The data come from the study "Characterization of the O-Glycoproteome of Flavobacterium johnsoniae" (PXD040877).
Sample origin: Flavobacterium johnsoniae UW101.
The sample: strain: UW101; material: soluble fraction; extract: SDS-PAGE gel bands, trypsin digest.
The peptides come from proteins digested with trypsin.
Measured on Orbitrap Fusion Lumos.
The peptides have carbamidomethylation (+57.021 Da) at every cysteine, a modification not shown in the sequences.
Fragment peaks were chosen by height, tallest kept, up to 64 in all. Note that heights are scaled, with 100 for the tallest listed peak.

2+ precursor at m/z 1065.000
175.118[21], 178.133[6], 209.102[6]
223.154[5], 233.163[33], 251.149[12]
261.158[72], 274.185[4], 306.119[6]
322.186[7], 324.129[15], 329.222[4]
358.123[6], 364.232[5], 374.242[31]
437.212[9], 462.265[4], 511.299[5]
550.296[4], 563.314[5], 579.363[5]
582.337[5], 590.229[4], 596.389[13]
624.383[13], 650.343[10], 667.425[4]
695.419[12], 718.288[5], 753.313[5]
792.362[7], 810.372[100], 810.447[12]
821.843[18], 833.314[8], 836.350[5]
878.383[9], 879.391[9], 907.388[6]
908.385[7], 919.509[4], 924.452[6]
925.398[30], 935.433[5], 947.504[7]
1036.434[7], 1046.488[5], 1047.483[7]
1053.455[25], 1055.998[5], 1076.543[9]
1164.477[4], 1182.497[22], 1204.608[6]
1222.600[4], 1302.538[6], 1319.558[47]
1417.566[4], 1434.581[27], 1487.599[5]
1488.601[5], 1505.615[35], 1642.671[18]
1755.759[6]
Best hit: LFILHADHEQN[Deamidated]CSTSTVR
P(correct): 0.99
PTMs: deamidation on N11
Elemental formula: C90H141N27O31S
Monoisotopic mass: 2128.0008 Da
Share of listed intensity explained: 87%
Observed mass: 2127.985 Da
Fragment annotation:
175.118  y1+
274.185  y2+
462.265  y4+
563.314  y5+
650.343  y6+
810.372  y7+
925.398  y8+
1053.455  y9+
1182.497  y10+
1319.558  y11+
1434.581  y12+
1505.615  y13+
753.313  y13++
1642.671  y14+
821.843  y14++
1755.759  y15+
878.383  y15++
261.158  b2+
374.242  b3+
624.383  b5+
695.419  b6+
810.447  b7+
947.504  b8+
1076.543  b9+
1204.608  b10+
792.362  y7-H2O+
907.388  y8-H2O+
1036.434  y9-NH3+
1164.477  y10-H2O+
1302.538  y11-NH3+
1417.566  y12-NH3+
1487.599  y13-H2O+
1488.601  y13-NH3+
233.163  a2+
596.389  a5+
667.425  a6+
919.509  a8+
1055.998  p-H2O++
209.102  int(HA)
223.154  int(LH-CO)
251.149  int(LH)
322.186  int(LHA)
324.129  int(HAD)
364.232  int(ILH)
437.212  int(LHAD)
511.299  int(FILH)